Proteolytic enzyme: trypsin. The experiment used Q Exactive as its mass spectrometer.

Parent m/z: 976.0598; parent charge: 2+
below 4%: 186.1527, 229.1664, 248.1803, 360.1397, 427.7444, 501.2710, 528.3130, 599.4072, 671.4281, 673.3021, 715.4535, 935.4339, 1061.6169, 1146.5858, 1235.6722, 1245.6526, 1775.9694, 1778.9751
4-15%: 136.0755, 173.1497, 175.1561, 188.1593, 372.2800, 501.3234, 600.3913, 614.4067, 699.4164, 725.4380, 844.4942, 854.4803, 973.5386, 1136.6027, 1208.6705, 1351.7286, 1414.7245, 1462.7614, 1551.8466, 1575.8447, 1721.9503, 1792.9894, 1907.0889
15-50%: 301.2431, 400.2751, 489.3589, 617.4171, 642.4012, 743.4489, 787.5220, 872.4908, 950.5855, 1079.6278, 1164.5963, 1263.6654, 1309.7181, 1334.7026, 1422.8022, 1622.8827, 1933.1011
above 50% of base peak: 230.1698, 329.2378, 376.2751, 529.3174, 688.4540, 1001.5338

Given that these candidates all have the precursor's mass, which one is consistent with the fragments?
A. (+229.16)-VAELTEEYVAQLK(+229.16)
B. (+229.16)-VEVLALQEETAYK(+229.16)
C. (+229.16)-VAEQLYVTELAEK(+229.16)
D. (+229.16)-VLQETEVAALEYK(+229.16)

Candidate A. Count of matched b and y ions: 24 for A, 4 for B, 8 for C and 5 for D.

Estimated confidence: 0.99
Peak annotations: 136.0755 = immonium Y | 230.1698 = tag ion | 301.2431 = a1 | 329.2378 = b1 | 360.1397 = TEE internal | 372.2800 = a2 | 376.2751 = y1 | 400.2751 = b2 | 489.3589 = y2 | 501.3234 = a3 | 529.3174 = b3 | 599.4072 = y3-H2O | 600.3913 = y3-NH3 | 614.4067 = a4 | 617.4171 = y3 | 642.4012 = b4 | 671.4281 = y4-NH3 | 688.4540 = y4 | 715.4535 = a5 | 725.4380 = b5-H2O | 743.4489 = b5 | 787.5220 = y5 | 844.4942 = a6 | 854.4803 = b6-H2O | 872.4908 = b6 | 950.5855 = y6 | 973.5386 = a7 | 1001.5338 = b7 | 1061.6169 = y7-H2O | 1079.6278 = y7 | 1136.6027 = a8 | 1146.5858 = b8-H2O | 1164.5963 = b8 | 1208.6705 = y8 | 1235.6722 = a9 | 1245.6526 = b9-H2O | 1263.6654 = b9 | 1309.7181 = y9 | 1334.7026 = b10 | 1422.8022 = y10 | 1462.7614 = b11 | 1551.8466 = y11 | 1575.8447 = b12 | 1622.8827 = y12